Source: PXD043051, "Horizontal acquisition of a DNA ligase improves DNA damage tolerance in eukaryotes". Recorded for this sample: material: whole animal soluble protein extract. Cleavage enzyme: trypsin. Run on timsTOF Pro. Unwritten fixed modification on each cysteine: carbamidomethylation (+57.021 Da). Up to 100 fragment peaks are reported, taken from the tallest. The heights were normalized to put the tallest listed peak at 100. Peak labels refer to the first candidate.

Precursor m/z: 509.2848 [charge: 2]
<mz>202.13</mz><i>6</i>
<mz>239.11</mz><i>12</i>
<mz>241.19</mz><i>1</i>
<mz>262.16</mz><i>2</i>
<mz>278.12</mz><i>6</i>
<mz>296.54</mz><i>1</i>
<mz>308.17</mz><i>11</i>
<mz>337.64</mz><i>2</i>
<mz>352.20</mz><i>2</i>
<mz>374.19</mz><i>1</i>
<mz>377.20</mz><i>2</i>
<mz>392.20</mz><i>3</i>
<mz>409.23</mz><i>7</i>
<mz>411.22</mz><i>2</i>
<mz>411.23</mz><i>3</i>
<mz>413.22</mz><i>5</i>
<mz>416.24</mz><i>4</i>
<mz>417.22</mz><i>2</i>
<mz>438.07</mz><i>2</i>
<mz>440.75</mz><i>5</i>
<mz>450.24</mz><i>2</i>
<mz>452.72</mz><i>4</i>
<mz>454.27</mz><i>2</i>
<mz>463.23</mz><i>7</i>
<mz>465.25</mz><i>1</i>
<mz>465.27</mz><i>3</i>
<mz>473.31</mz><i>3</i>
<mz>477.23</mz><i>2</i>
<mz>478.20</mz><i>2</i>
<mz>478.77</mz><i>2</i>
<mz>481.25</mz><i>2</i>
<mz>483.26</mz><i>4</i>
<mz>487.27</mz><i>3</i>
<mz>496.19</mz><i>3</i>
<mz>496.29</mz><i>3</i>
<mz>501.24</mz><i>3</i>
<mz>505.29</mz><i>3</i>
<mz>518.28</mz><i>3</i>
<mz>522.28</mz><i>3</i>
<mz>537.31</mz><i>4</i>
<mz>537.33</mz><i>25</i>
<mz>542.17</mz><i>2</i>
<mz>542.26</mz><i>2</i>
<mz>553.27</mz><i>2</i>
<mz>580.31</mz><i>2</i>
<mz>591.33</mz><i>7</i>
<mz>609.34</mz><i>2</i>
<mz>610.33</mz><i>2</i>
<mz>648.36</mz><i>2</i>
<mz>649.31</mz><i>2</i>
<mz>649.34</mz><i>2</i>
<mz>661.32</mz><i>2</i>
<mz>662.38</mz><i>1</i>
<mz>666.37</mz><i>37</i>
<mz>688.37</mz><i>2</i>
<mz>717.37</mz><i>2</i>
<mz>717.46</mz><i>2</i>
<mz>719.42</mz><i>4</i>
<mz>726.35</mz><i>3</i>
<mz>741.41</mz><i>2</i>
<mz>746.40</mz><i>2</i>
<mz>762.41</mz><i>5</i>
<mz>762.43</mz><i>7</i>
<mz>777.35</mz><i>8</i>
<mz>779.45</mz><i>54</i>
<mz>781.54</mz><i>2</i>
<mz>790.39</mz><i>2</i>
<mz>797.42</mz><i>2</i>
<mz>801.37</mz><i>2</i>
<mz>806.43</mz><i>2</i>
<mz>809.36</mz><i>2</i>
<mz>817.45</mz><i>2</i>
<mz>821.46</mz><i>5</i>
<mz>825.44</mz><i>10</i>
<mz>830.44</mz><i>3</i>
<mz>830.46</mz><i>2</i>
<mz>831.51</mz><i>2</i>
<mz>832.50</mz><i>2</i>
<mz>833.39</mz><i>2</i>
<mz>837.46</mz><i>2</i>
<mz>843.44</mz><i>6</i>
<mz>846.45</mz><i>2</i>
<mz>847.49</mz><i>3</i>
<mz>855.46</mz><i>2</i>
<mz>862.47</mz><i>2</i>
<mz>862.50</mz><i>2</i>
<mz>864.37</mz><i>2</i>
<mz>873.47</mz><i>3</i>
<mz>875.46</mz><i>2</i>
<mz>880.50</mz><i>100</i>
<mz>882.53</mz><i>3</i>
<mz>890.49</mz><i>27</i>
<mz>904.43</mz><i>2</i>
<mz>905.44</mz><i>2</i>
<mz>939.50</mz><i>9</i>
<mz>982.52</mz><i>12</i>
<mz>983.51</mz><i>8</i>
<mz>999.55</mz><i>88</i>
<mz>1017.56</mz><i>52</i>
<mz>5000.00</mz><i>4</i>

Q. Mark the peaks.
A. 409.23 y3 +PHR | 537.33 y4 +K | 666.37 y5 +E | 779.45 y6 +L | 880.50 y7 +T | 440.75 y7 2+ | 239.11 b2 +HT | 352.20 b3 +L | 481.25 b4 +E | 609.34 b5 +K | 843.44 b7 +PH | 392.20 y3-NH3 | 648.36 y5-H2O | 649.34 y5-NH3 | 762.43 y6-NH3 | 862.50 y7-H2O | 463.23 b4-H2O | 591.33 b5-H2O | 688.37 b6-H2O | 825.44 b7-H2O | 413.22 b7-H2O 2+ | 1017.56 prec

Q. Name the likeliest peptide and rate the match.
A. HTLEKPHR
Conf.: 99%
Could also be: none close

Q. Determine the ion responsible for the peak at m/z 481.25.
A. The peak at m/z 481.25 is the ion b4, which here means the first 4 residues (HTLE), charge 1+.

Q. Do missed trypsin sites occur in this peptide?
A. None were missed.

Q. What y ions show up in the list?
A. y3, y4, y5, y6 and y7.

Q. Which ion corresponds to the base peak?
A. m/z 880.50, ion y7, the last 7 residues (TLEKPHR), charge 1+.